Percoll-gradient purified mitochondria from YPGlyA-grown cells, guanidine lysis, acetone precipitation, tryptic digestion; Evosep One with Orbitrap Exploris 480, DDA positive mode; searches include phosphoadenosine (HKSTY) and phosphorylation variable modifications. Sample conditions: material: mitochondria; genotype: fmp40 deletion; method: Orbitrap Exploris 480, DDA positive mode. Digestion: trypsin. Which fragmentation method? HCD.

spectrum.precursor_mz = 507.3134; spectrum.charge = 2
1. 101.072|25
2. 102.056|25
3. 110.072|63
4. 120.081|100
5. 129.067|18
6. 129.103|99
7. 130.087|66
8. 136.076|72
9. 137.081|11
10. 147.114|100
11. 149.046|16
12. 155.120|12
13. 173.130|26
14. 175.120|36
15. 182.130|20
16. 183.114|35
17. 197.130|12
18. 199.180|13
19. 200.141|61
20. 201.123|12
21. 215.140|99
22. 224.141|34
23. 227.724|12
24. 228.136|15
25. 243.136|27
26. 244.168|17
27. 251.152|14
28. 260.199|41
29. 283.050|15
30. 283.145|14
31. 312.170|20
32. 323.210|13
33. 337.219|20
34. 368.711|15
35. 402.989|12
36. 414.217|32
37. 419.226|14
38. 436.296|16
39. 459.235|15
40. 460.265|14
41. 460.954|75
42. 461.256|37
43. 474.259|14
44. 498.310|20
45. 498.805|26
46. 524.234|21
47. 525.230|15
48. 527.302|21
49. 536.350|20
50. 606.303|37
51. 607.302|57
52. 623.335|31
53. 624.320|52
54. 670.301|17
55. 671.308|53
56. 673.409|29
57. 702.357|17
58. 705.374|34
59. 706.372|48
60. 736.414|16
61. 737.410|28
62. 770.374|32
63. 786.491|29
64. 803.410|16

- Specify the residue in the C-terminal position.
  Lysine, written K.

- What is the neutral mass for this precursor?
  Multiplying (m/z − 1.00728) by 2 gives a neutral mass of 1012.612 Da.

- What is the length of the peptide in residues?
  8 residues.

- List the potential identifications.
  1. QVIHYIIK: 99%

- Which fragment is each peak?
  - y1, 147.114
- y1-H2O, 129.103
- immonium Y, 136.076
- y1-NH3, 130.087
- immonium H, 110.072
- a2, 200.141
- b5-NH3, 624.320
- y2, 260.199
- b4-NH3, 461.256
- IHY internal, 414.217
- b5-H2O, 623.335
- y6, 786.491
- y5, 673.409
- b6-NH3, 737.410
- p-NH3²⁺, 498.805
- a1, 101.072
- IHYI internal, 527.302
- b5-H2O²⁺, 312.170
- y4, 536.350
- p-H2O²⁺, 498.310
- b6-H2O, 736.414
- b2, 228.136
- b6-H2O²⁺, 368.711
- b4-H2O, 460.265
- b3-H2O, 323.210
- immonium Y iso1, 137.081

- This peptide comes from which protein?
  Mitochondrial pyruvate carrier 3 (MPC3, P53311), residues 109 to 116.

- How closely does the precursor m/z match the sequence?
  Expected m/z 507.3108; deviation +5.2 ppm.

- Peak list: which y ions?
  y1, y2, y4, y5 and y6.